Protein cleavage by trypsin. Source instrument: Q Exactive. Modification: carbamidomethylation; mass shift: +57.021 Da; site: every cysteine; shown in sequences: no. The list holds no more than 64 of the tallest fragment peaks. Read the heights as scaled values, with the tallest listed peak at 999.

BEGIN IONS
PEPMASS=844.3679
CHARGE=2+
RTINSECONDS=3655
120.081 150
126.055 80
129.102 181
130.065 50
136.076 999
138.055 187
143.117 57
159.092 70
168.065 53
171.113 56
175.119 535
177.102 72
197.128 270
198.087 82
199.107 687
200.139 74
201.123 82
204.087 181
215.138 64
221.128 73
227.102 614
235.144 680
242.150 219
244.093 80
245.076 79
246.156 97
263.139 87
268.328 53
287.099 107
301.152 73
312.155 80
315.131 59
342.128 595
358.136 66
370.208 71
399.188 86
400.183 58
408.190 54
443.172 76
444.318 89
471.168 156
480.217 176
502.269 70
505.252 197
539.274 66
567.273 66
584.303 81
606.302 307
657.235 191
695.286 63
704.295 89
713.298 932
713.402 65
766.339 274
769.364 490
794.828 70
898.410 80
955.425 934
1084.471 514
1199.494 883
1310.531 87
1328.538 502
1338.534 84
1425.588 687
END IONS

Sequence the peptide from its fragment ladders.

The precursor ion at m/z 844.3679 carries charge 2+, so its neutral mass is 1686.721 Da.

The y series goes from the C-terminus, and its starting value is water plus a proton (19.018):
y1 175.119: +156.101 = R
y2 246.156: +71.037 = A
y4 505.252: +259.096 = possibly C(+57.02) + V, or M + Q (order not shown)
y5 606.302: +101.050 = T
y6 769.364: +163.062 = Y
y7 898.410: +129.046 = E
y8 955.425: +57.015 = G
y9 1084.471: +129.046 = E
y10 1199.494: +115.023 = D
y11 1328.538: +129.044 = E
y12 1425.588: +97.050 = P
Remainder from the last y ion to MH+: 262.14 = possibly V + Y (order not shown)

That gives <gap 262.14>PEDEGEYT<gap 259.096>AR; these steps do not settle the rest.

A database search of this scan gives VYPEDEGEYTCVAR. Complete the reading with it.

Gap 262.14 -> VY (262.132)
Gap 259.096 -> C[Carbamidomethyl]V (259.099)
Whole peptide: calculated 1686.720 Da, measured 1686.721.

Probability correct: 99%
What each peak is: [(175.119, "y1"), (246.156, "y2"), (505.252, "y4"), (606.302, "y5"), (769.364, "y6"), (898.410, "y7"), (955.425, "y8"), (1084.471, "y9"), (1199.494, "y10"), (1328.538, "y11"), (1425.588, "y12"), (713.298, "y12++"), (794.828, "y13++"), (263.139, "b2"), (1310.531, "y11-H2O"), (704.295, "y12-H2O++"), (235.144, "a2"), (143.117, "int. VA-CO"), (171.113, "int. VA"), (199.107, "int. PE-CO"), (227.102, "int. PE"), (245.076, "int. ED"), (342.128, "int. PED"), (471.168, "int. PEDE"), (657.235, "int. PEDEGE"), (136.076, "imm. Y")]